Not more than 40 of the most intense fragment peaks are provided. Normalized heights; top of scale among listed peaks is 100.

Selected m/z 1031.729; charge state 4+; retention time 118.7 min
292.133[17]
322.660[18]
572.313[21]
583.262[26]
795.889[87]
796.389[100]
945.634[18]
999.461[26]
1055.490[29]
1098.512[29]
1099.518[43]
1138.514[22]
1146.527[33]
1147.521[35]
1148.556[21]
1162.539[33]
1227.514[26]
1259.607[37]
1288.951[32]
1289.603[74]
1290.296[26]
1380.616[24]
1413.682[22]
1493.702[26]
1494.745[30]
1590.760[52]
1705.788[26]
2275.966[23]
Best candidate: QMPYFTDREIDLYQGAAQYENPPHIYALTDNMYR 60% / something unlisted 40%
Ions assigned: 583.262 = y4 | 292.133 = y4^2+ | 1146.527 = y9 | 1259.607 = y10 +I | 1493.702 = y12 +PH | 1590.760 = y13 +P | 795.889 = y13^2+ | 1098.512 = y18^2+ | 1162.539 = y20^2+ +GA | 1288.951 = y32^3+ | 1055.490 = b18-H2O^2+ | 796.389 = y13^2+ isotope | 1147.521 = y9 isotope

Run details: Sampled organism(s): Mus musculus. The digest was prepared with trypsin. Fragmentation by HCD; spectra measured on Orbitrap Exploris 480.